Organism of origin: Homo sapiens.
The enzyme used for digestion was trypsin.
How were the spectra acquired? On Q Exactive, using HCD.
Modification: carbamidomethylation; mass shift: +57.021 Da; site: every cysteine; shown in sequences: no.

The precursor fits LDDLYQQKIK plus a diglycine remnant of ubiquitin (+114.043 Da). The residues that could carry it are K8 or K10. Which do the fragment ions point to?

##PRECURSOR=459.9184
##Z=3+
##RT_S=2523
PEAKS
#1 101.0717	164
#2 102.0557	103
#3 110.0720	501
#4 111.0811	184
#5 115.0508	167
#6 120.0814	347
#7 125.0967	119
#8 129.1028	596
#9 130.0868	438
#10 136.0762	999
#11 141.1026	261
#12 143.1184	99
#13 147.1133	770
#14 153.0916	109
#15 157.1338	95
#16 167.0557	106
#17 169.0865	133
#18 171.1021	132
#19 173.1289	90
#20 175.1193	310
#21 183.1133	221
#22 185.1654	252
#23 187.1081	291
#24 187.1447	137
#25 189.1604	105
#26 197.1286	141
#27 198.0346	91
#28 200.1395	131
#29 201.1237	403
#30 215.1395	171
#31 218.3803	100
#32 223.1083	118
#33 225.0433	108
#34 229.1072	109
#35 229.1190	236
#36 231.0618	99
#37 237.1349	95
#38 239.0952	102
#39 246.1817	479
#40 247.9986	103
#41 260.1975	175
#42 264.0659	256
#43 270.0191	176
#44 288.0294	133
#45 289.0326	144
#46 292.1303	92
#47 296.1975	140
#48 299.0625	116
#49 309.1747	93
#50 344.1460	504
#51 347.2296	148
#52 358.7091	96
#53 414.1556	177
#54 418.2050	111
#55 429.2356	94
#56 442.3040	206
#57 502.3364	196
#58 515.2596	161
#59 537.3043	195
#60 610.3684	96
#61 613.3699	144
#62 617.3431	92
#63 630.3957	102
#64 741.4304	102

The modification must be on K8, not on K10, to fit y1 at 147.1133 and y2 at 260.1975. The peptide is LDDLYQQK[+114.0429]IK, with the modification on K8.

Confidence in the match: confident, 99%
Annotated peaks:
101.0717: imm. Q
129.1028: y1-18
130.0868: y1-17
136.0762: imm. Y
147.1133: y1
201.1237: a2
229.1190: b2
260.1975: y2
344.1460: b3
502.3364: y3
613.3699: y4-17
630.3957: y4
741.4304: y5-17